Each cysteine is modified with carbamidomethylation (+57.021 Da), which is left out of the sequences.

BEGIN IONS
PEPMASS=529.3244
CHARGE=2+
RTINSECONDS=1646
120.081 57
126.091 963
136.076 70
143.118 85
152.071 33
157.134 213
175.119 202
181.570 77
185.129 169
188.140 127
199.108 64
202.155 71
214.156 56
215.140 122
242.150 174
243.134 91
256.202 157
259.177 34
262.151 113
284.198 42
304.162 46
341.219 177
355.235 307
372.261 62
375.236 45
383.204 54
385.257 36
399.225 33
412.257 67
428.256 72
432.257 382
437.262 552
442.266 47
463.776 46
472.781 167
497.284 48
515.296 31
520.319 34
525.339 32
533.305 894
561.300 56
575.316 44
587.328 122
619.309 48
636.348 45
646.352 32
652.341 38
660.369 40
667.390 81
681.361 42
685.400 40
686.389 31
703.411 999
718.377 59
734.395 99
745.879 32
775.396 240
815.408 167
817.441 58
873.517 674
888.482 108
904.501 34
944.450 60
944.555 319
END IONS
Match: LAK[Acetyl]K[Acetyl]TGLSR
Posterior probability: 90%
Mods: acetylation on K3 and acetylation on K4; Chemical formula: C46H84N14O14; Mass error: +4.8 ppm; Bond coverage: 8 of 8; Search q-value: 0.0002; Protein match: DNA damage-inducible protein 1 (DDI1, P40087); Residues: 232-240; Neutral mass: 1056.634 Da
Matched peaks:
175.119,y1
262.151,y2
375.236,y3
432.257,y4
533.305,y5
703.411,y6
873.517,y7
437.262,y7^2
944.555,y8
472.781,y8^2
185.129,b2
355.235,b3
525.339,b4
442.266,b8^2
515.296,y5-H2O
685.400,y6-H2O
686.389,y6-NH3
428.256,y7-H2O^2
463.776,y8-H2O^2
157.134,a2
520.319,parent-H2O^2
214.156,AK[Acetyl]-CO internal
242.150,AK[Acetyl] internal
341.219,K[Acetyl]K[Acetyl] internal
412.257,AK[Acetyl]K[Acetyl] internal
126.091,imm. K(ac)-NH3
143.118,imm. K(ac)

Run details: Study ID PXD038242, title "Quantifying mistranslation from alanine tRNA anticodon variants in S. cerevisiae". The analysed material came from Saccharomyces cerevisiae. Proteolytic enzyme: trypsin. Fragmentation by HCD; spectra measured on Orbitrap Eclipse.